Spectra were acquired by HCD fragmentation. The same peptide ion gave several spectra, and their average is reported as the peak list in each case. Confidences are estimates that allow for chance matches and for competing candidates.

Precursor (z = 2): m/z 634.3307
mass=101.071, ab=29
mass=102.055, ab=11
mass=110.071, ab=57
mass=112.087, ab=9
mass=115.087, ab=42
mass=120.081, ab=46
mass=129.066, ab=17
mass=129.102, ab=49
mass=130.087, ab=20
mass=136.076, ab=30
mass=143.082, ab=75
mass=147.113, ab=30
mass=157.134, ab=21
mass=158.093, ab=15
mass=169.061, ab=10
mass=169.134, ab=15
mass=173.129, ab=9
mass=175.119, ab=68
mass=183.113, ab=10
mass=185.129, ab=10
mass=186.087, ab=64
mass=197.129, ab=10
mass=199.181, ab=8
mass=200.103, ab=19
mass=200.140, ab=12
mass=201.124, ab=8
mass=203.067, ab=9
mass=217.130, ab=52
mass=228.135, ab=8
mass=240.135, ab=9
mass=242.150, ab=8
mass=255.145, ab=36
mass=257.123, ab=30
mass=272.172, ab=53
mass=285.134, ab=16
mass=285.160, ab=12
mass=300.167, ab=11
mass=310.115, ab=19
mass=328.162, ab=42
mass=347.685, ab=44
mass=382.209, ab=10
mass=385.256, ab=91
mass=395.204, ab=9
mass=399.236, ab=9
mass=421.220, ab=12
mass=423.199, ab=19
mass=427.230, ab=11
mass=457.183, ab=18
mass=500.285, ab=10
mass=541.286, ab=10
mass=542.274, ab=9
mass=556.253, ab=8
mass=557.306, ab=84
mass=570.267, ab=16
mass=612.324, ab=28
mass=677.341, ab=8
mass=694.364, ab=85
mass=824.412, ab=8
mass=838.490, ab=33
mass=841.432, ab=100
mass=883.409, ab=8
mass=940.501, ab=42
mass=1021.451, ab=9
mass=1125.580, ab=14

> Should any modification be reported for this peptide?
No, none.

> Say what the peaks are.
ion	m/z
y1	175.119
y2	272.172
y3	385.256
y4	500.285
y5	557.306
y6	694.364
y6^2	347.685
y7	841.432
y7^2	421.220
y8	940.501
y10	1125.580
b2	143.082
b3	200.103
b4	328.162
b5	427.230
b9	883.409
y1-NH3	158.093
y2-NH3	255.145
y6-NH3	677.341
y7-NH3	824.412
a2	115.087
a4	300.167
a5	399.236
int(AG)	129.066
int(GQ)	186.087
int(QV-CO)	200.140
int(QV)	228.135
int(AGQ)	257.123
int(FH)	285.134
int(GQV)	285.160
int(HGD)	310.115
int(HGDI)	423.199
int(FHGD)	457.183
Q immonium	101.071
H immonium	110.071
R-NH3 immonium	112.087
F immonium	120.081

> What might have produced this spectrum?
AAGQVFHGDIPR [confident, 99%]

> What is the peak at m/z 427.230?
That's b5 at m/z 427.230, in other words the first 5 residues (AAGQV), charge 1+.

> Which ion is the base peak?
The m/z 841.432 peak is y7, meaning the last 7 residues (FHGDIPR), charge 1+.